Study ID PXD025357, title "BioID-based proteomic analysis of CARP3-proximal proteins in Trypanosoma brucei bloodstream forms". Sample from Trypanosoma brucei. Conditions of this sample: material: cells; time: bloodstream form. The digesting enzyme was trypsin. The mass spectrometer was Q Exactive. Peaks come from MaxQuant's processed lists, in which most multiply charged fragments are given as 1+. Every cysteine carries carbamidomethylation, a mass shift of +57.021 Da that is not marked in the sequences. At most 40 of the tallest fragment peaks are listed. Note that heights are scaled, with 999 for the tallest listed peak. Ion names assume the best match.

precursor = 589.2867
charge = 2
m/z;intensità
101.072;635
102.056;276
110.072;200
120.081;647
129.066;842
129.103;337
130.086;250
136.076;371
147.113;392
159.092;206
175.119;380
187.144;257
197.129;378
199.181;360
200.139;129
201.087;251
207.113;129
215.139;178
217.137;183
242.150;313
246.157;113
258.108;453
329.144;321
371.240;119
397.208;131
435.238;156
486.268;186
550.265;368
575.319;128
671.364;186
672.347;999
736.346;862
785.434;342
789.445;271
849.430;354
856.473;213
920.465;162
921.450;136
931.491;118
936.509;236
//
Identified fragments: 175.12 -> y1 | 435.24 -> y3 | 550.27 -> y4 | 736.35 -> y5 | 849.43 -> y6 | 920.47 -> y7 | 129.07 -> b2 | 258.11 -> b3 | 329.14 -> b4 | 371.24 -> y3-CH4SO | 486.27 -> y4-CH4SO | 672.35 -> y5-CH4SO | 785.43 -> y6-CH4SO | 856.47 -> y7-CH4SO | 101.07 -> a2 | 102.06 -> imm. E | 159.09 -> imm. W
Suggested sequence: GAEALWN(deam)M(ox)LR
Confidence: confident, 99%
Close rivals: none found
Mods: deamidation on N7 and oxidation on M8
Molecular formula: C51H80N14O16S
Theoretical neutral mass: 1176.5597 Da
Error: -0.8 ppm
Share of listed intensity explained: 55%
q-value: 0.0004
Protein: Acetyl-CoA carboxylase, putative (Tb08.10K10.720, Q57YR7)
Residues: 773-782
Organism: Trypanosoma brucei